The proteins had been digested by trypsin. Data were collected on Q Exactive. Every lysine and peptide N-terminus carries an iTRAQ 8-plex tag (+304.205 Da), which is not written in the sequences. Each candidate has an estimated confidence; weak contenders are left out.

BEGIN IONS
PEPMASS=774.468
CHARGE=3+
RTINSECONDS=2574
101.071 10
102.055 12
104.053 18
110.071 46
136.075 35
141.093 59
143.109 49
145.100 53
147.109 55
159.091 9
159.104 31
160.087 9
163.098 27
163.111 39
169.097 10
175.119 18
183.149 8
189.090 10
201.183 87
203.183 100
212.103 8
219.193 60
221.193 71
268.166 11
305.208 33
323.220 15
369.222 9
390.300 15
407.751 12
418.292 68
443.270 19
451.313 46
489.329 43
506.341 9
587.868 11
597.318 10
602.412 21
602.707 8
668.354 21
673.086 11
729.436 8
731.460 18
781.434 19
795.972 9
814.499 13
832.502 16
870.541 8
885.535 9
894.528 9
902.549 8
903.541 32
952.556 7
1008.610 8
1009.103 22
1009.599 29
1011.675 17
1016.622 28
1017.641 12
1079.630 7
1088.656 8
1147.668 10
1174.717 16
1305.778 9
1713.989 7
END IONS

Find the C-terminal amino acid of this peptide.
K = lysine.

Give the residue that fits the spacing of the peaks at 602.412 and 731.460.
Gap 129.048: glutamate (E), residue mass 129.043.

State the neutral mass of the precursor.
First m/z − 1.00728, then × 3: 2320.382 Da.

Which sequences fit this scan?
LALETALMYGAKK (prob. 99%)

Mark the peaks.
102.06 is Imm-E, 104.05 is Imm-M, 136.08 is Imm-Y, 305.21 is cleaved tag, 390.30 is a1, 418.29 is b1, 451.31 is y1, 489.33 is b2, 506.34 is y4^2, 587.87 is y5^2, 602.41 is b3, 731.46 is b4, 795.97 is y9^2, 814.50 is b5-18, 832.50 is b5, 885.54 is b6-18, 903.54 is b6, 952.56 is y12^2, 1011.68 is y4, 1016.62 is b7, 1147.67 is b8, 1174.72 is y5, 1305.78 is y6

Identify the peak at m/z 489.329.
Peak at m/z 489.329, assigned b2: the first 2 residues (LA), charge 1+.

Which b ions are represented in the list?
b1, b2, b3, b4, b5, b6, b7 and b8.